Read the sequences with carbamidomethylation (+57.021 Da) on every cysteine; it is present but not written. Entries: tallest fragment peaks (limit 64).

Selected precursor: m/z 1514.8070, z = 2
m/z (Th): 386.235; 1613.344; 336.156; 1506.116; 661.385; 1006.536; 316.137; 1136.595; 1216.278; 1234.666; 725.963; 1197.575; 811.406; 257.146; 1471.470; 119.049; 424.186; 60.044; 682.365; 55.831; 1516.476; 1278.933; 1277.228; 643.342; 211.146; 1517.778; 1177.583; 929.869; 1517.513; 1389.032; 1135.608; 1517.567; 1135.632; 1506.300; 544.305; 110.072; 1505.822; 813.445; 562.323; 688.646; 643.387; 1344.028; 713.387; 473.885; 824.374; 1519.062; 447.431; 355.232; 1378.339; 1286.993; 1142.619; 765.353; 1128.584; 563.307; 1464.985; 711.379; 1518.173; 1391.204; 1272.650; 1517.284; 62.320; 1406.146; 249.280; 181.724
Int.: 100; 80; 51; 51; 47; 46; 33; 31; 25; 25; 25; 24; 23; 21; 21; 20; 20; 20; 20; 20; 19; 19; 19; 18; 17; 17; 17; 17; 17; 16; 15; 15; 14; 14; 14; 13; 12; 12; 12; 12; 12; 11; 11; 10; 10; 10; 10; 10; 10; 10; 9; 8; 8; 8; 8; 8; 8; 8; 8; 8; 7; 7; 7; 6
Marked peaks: 682.37: y_6; 811.41: y_7 +E; 1135.61: y_10 +PNL; 1272.65: y_11 +H; 336.16: b_3 +STF; 562.32: b_5 +IL; 661.39: b_6 +V; 1391.20: b_26^2+; 563.31: y_5-18; 544.31: b_5-18; 643.39: b_6-18; 60.04: a_1; 1505.82: parent-18^2+; 1506.30: parent-17^2+; 355.23: internal LIQ; 110.07: imm H
Likeliest peptide: STFILVCGPLALIQTAAHPNLETLGYTK
Confidence: 0.90
Also possible: none
Modifications: only the fixed ones
Formula: C138H222N34O40S
From protein: NADH-cytochrome b5 reductase (CYB5R2, F7DV24)
Protein positions: 279-306
Measured neutral mass: 3027.599 Da
Order not fixed by the main ion series: S1-F3, C7-A17, P19-L21, T23-Y26, T27-K28

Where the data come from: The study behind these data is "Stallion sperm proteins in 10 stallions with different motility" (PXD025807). Species of origin: Equus caballus. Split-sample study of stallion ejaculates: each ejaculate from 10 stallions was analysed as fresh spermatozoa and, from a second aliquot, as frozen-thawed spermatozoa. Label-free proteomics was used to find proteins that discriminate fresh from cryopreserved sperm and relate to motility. Recorded for this sample: material: spermatozoa; method: reversed-phase UHPLC, positive ESI, Q-TOF, auto MS/MS, label-free. The enzyme used for digestion was trypsin. The fragmentation method was CID.